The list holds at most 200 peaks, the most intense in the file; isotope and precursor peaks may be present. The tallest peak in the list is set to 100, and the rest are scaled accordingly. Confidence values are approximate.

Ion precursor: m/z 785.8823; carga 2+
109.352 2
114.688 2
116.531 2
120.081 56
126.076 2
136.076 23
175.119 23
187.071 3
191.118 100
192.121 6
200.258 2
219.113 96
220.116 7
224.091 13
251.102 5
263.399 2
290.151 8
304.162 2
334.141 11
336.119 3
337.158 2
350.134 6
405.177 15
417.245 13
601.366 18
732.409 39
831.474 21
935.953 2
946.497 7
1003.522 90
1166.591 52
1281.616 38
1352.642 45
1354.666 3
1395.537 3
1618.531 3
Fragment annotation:
imm(F) 120.081
imm(Y) 136.076
y1 175.119
internal AD 187.071
a2 191.118
a2 isotope 192.121
b2 219.113
b2 isotope 220.116
b3 290.151
y2 304.162
internal FAD 334.141
internal DYG 336.119
internal ADY 350.134
b4 405.177
y3 417.245
y5 601.366
y6 732.409
y7 831.474
y8 946.497
y9 1003.522
y10 1166.591
y11 1281.616
y12 1352.642
First choice: AFADYGDVMALLER
Probability correct: 99%
Runners-up: none
Monoisotopic mass: 1569.7497 Da
Precursor mass error: +0.2 ppm
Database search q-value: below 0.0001
From protein: Aspartate--tRNA(Asp/Asn) ligase (aspS2, A0A060HJF1)
Protein positions: 285-298
Organism: Nitrososphaera viennensis
Precursor neutral mass: 1569.750 Da

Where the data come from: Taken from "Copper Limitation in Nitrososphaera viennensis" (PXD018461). The biological source of the sample is Nitrososphaera viennensis EN76. For digestion, trypsin was used. MS used: Q Exactive Plus. The software merged each recognised isotope cluster into one peak at charge 1.